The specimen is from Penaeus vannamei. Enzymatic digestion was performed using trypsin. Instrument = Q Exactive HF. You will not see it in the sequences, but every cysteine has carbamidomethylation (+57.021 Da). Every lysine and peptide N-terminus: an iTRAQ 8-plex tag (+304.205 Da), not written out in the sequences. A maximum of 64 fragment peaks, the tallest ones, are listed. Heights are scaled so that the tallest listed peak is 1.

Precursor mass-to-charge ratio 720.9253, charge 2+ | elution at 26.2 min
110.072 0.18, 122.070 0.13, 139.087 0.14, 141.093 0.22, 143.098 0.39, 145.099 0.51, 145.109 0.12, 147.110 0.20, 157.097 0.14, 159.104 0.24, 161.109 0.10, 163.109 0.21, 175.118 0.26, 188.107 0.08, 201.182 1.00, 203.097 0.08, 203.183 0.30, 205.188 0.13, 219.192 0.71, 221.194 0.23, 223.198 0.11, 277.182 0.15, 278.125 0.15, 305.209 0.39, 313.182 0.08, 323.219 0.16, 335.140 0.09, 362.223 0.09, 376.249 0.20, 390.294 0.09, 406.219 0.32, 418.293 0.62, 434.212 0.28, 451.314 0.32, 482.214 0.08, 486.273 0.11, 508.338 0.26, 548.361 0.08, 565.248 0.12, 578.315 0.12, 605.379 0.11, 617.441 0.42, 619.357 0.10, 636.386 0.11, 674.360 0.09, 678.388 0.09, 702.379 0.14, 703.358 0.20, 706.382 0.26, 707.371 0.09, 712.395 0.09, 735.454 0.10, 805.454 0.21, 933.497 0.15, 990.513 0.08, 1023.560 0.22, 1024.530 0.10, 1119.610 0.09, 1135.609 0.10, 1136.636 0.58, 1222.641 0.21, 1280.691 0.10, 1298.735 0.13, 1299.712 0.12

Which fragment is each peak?
451.314 (y1), 508.338 (y2), 636.386 (y3), 735.454 (y4), 1023.560 (y6), 418.293 (b1), 578.315 (b2), 706.382 (b3), 805.454 (b4), 933.497 (b5), 990.513 (b6), 619.357 (y3-NH3), 390.294 (a1), 678.388 (a3), 712.395 (parent-NH3++), 305.209 (tag ion)

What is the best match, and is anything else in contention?
1. ICQVQGK | 0.95

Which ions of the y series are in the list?
y1, y2, y3, y4 and y6.